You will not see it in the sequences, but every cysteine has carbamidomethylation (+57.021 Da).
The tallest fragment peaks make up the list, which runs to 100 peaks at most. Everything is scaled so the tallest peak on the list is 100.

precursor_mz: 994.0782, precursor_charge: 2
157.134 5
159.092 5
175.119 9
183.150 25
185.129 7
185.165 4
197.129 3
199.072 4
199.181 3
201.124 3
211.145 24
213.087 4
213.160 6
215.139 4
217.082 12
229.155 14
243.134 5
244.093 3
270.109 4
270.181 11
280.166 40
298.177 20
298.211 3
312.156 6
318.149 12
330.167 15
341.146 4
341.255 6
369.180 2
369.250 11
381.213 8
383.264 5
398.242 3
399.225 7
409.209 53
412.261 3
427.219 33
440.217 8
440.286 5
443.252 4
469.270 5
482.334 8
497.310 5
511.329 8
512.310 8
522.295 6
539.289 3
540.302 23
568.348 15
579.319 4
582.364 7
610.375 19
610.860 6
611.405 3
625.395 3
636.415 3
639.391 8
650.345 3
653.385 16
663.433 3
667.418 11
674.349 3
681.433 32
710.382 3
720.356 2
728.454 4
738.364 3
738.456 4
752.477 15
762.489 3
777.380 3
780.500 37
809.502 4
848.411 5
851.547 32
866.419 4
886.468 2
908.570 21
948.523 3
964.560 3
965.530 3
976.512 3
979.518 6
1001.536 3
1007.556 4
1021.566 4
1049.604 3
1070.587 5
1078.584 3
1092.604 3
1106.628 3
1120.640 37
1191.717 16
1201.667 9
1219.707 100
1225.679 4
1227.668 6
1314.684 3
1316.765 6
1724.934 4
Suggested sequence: LVGVLGAAVAGPDVPISELLP, probability 0.99
PTMs: none; Formula: C92H155N21O27; Monoisotopic mass: 1986.1401 Da; Share of listed intensity explained: 56%; Bond coverage: 10 of 20; Source protein: Tyrocidine synthase 3 (tycC3, A0ABY3YY77); Position in protein: 3542-3562; Protein's organism: Streptomyces rimosus; Neutral mass: 1986.142 Da; Order not fixed by the main ion series: L1-V2, G6-A8, A10-D13, I16-L19, L20-P21
Peaks accounted for:
- a2, 185.17
- y2-18, 211.15
- b2, 213.16
- y2, 229.16
- internal-GPD, 270.11
- b3, 270.18
- internal-PIS-18, 280.17
- internal-PIS, 298.18
- internal-PDV, 312.16
- internal-ISE, 330.17
- internal-AGPD, 341.15
- a4, 341.26
- internal-GPDV, 369.18
- b4, 369.25
- internal-PDVP, 409.21
- internal-PISE, 427.22
- internal-ISEL, 443.25
- b5, 482.33
- internal-PDVPI, 522.30
- y5-18, 540.30
- y6-18, 653.39
- b8, 681.43
- b9-18, 762.49
- b9, 780.50
- b13, 1120.64
- a14, 1191.72
- b14, 1219.71
- b15, 1316.77

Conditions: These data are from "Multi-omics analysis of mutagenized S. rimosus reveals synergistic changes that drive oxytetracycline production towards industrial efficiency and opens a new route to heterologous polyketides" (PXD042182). Species of origin: Streptomyces rimosus subsp. rimosus. The sample: material: cells. Peptides were produced with trypsin as the protease. What were the spectra measured on? Q Exactive HF. Fragment m/z values are singly charged equivalents where a charge could be assigned, and as recorded otherwise.